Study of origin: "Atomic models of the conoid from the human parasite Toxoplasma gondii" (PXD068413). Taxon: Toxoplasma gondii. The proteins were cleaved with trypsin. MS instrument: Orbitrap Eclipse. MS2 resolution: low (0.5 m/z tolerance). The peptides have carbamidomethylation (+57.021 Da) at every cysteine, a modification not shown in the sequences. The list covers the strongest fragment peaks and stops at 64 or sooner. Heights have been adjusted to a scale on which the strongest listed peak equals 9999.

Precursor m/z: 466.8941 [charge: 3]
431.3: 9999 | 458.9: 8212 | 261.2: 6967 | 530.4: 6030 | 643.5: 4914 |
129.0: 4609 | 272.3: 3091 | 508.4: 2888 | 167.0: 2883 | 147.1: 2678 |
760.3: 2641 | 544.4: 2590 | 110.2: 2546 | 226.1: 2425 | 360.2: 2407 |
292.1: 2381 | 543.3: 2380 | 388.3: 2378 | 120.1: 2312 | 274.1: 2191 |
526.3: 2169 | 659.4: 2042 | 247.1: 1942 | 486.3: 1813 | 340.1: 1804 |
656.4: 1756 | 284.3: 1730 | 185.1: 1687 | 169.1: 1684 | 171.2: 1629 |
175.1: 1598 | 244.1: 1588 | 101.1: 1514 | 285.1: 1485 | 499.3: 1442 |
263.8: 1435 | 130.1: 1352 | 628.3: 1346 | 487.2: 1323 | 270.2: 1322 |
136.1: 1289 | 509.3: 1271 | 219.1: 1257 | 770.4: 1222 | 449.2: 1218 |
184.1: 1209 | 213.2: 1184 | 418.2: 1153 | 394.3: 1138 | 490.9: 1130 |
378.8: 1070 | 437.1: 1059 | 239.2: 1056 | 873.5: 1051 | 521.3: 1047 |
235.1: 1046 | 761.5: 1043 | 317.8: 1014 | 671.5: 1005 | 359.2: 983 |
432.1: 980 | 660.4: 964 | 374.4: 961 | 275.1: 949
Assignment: QQTPALTDEMHK
Confidence in the match: firm, 99%
Alternatives: n/a
Modified residues: none
Theoretical neutral mass: 1397.6609 Da
Cleavages seen: 7 of 11
Organism: Toxoplasma gondii
Measured neutral mass: 1397.660 Da
Residues whose order the peaks leave open: Q1-T3, P4-A5, E9-M10
Peak labels:
147.1	y1 +K
284.3	y2 +H
544.4	y4 +EM
659.4	y5 +D
760.3	y6 +T
873.5	y7 +L
521.3	y9 2+ +PA
526.3	b5
129.0	y1-H2O
340.1	b3-H2O
101.1	a1
437.1	y7 2+ or b4-H2O
110.2	imm(H)
660.4	y5 isotope
761.5	y6 isotope